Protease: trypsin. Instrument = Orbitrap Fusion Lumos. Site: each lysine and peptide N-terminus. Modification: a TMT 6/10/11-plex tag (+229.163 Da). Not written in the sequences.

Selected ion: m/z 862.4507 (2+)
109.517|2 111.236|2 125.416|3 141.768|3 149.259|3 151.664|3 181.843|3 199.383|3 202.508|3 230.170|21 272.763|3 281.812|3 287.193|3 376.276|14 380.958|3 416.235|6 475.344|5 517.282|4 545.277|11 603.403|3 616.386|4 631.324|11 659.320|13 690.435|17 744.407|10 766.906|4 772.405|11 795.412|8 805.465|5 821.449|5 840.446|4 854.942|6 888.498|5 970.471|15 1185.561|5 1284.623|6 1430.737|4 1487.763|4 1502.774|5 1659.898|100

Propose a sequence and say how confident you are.
GEENLM(ox)DSQVK
Conf.: 99%

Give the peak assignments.
intact tag = 230.17; b1 = 287.19; y1 = 376.28; b2 = 416.24; y2 = 475.34; a3 = 517.28; b3 = 545.28; y3 = 603.40; a4 = 631.32; b4 = 659.32; y4 = 690.44; a5 = 744.41; b5 = 772.41; y5 = 805.47; y6-CH4SO = 888.50; b7-CH4SO = 970.47; b9-CH4SO = 1185.56; b10-CH4SO = 1284.62

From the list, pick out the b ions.
b1, b2, b3, b4 and b5.

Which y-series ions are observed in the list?
y1, y2, y3, y4 and y5.